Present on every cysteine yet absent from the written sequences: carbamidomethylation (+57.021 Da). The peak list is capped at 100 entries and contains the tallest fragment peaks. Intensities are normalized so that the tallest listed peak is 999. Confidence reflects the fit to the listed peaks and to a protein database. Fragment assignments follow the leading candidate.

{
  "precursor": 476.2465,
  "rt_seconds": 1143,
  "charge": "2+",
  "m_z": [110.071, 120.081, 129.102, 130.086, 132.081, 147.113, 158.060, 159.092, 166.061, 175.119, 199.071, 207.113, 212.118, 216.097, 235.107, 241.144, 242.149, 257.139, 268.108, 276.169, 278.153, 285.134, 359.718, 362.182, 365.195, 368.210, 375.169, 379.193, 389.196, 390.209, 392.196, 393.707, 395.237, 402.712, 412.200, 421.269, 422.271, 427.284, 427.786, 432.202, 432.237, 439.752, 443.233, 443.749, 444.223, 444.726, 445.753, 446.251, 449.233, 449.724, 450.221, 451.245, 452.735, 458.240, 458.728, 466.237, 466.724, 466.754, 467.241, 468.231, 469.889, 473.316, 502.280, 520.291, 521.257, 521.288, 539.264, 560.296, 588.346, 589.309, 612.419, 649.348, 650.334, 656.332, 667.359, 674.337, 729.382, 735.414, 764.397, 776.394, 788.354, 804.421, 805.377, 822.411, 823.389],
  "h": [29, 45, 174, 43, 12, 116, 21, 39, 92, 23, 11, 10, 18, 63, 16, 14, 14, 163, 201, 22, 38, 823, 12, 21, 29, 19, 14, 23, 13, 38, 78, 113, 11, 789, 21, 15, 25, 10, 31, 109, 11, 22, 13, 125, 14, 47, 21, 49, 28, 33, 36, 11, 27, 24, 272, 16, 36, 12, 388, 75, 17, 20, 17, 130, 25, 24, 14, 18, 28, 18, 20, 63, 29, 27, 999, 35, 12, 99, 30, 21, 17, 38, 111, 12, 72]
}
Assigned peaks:
  667.359 y_5
  285.134 b_2
  402.712 y_6^2
  467.241 precursor-H2O^2
  129.102 y_1-H2O
  257.139 a_2
  520.291 y_4
  147.113 y_1
  805.377 b_6
  432.202 b_3
  392.196 y_3
  120.081 imm F
  130.086 y_1-NH3
  804.421 y_6
  278.153 y_2
  674.337 b_5
  650.334 y_5-NH3
  110.071 imm H
  656.332 b_5-H2O
  521.257 int. FKNM
  276.169 int. FK
  560.296 b_4
  502.280 y_4-H2O
  788.354 b_6-NH3
  375.169 y_3-NH3
Best match: FHFKNMK
Confidence: 99%
Lower-ranked matches: none in contention
Modifications: none | Calculated mass: 950.4796 Da | Matched intensity: 66% | Order taken from the database: none
Probably co-isolated: SQFDGIKR, charge 2, m/z 475.76; its peaks: y_1 175.119, b_2 216.097, y_4 473.316, y_5 588.346, y_6 735.414, b_7 776.394

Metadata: Sample details: run type: standard. Spectra were acquired by HCD fragmentation. Source: synthetic peptides.